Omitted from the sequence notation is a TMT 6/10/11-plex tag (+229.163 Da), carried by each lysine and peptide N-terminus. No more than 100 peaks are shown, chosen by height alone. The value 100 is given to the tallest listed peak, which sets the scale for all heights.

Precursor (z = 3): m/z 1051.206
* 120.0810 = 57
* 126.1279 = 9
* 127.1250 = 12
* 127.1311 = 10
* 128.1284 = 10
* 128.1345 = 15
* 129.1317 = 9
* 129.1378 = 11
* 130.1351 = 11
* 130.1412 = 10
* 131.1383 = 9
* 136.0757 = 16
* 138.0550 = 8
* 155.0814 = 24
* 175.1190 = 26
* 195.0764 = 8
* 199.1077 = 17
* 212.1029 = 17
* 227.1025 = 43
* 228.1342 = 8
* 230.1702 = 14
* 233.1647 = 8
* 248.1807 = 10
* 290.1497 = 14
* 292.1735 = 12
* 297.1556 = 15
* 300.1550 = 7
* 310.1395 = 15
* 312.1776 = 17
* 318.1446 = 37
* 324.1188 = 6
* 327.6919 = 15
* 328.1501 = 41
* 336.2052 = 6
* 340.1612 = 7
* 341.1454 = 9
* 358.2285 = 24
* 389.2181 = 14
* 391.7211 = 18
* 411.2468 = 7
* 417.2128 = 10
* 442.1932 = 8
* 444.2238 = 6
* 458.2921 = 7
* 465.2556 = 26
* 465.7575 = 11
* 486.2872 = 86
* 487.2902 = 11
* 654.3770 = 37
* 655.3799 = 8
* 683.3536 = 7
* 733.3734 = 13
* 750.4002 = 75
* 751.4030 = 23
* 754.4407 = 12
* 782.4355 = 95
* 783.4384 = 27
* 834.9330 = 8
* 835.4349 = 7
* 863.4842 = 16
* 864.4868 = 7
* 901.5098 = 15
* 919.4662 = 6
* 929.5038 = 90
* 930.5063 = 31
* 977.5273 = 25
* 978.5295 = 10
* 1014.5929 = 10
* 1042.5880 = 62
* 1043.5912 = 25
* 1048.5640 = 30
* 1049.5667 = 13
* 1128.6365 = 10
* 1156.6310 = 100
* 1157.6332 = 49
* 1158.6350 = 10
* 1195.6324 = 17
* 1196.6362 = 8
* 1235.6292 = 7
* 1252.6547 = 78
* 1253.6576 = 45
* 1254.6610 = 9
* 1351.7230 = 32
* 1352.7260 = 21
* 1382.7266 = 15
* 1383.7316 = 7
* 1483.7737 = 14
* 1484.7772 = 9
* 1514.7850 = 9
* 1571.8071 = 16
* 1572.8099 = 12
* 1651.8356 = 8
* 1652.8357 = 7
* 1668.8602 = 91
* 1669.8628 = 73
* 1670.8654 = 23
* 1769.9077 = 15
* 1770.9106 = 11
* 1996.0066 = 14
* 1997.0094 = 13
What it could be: {"QQPAQFINPETPGYVGFANLPNQVHR": "99%"}
Monoisotopic mass: 3150.6202 Da
Backbone bonds with an ion: 21 of 25
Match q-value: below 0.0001
From protein: Septin (SEPTIN2, A0A9L0R6Y1)
Position in protein: 51-76
Stretches of unproven order: P3-A4, P9-E10, P21-Q23
Identified fragments: b(8) = 1156.63; b(5) = 782.44; y(15) = 1668.86; b(6) = 929.50; b(2) = 486.29; y(11) = 1252.65; y(6) = 750.40; y(15) isotope = 1669.86; b(7) = 1042.59; imm F = 120.08; b(8) isotope = 1157.63; y(11) isotope = 1253.66; PE internal = 227.10; PET internal = 328.15; b(4) = 654.38; PGY internal = 318.14; y(12) = 1351.72; b(6) isotope = 930.51; y(9) = 1048.56; b(5) isotope = 783.44; y(1) = 175.12; b(7) isotope = 1043.59; y(8) = 977.53; b(1) = 358.23; PG internal = 155.08; y(15) 2nd isotope = 1670.87; y(6) isotope = 751.40; y(12) isotope = 1352.73; y(10) = 1195.63; NP internal = 212.10; y(2) = 312.18; TP internal = 199.11; y(14) = 1571.81; y(7) = 863.48; imm Y = 136.08; y(16) = 1769.91; reporter ion = 128.13; QPA internal = 297.16; a(6) = 901.51; b(10) = 1382.73; PET-H2O internal = 310.14; QFI internal = 389.22; b(11) = 1483.77; intact tag = 230.17; y(18) = 1996.01; y(6)-NH3 = 733.37; y(18) isotope = 1997.01; y(9) isotope = 1049.57; reporter ion = 127.13; y(14) isotope = 1572.81; a(5) = 754.44; reporter ion = 130.14; b(2) isotope = 487.29; y(16) isotope = 1770.91; reporter ion = 129.14; reporter ion = 130.14; a(8) = 1128.64; PGYV internal = 417.21; reporter ion = 127.13; reporter ion = 128.13; b(8) 2nd isotope = 1158.64; a(7) = 1014.59; y(8) isotope = 978.53; y(11) 2nd isotope = 1254.66; reporter ion = 129.13; NPE internal = 341.15; reporter ion = 126.13; y(13) = 1514.79; b(11) isotope = 1484.78; reporter ion = 131.14; y(15)-NH3 = 1651.84; NPET internal = 442.19; b(4) isotope = 655.38; y(15)++ = 834.93; y(10) isotope = 1196.64; IN internal = 228.13; a(2) = 458.29; b(10) isotope = 1383.73; y(15)++ isotope = 835.43; y(7) isotope = 864.49; PNQ internal = 340.16; y(3) = 411.25; y(15)-NH3 isotope = 1652.84; PAQF internal = 444.22

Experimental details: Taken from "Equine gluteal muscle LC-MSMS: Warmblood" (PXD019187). The biological source of the sample is Equus caballus. The sample: strain: Warmblood; material: gluteus medius muscle; mixed groups: myofibrillar myopathy and control horses in one TMT10 set; extract: RIPA buffer protein extract, tryptic peptides. Cleavage enzyme: trypsin. The mass spectrometer used for acquisition was Q Exactive HF.